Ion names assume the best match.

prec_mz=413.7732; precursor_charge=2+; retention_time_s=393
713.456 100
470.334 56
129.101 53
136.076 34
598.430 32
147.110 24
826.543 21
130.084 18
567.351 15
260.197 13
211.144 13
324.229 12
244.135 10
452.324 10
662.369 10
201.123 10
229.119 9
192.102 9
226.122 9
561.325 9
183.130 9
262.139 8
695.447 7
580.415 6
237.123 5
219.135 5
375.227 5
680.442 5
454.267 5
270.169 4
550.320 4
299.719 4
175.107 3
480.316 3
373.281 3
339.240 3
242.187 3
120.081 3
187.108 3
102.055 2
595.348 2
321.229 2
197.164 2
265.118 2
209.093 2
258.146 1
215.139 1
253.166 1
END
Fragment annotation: 147.110 is y1+ +K, 260.197 is y2+ +L, 373.281 is y3+ +L, 470.334 is y4+ +P, 598.430 is y5+ +K, 299.719 is y5++, 713.456 is y6+ +D, 229.119 is b2+ +ID, 454.267 is b4+ +KP, 567.351 is b5+ +L, 680.442 is b6+ +L, 129.101 is y1-H2O+, 242.187 is y2-H2O+, 452.324 is y4-H2O+, 695.447 is y6-H2O+, 550.320 is b5-NH3+, 201.123 is a2+, 826.543 is parent+, 211.144 is int(PL), 324.229 is int(PLL), 339.240 is int(KPL)
Proposed peptide: IDKPLLK, 98%
Molecular formula: C39H71N9O10 | Intensity explained: 70% | Cleavages seen: 6 of 6 | Precursor neutral mass: 825.532 Da | Order not fixed by the main ion series: none

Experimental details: Enzyme: trypsin.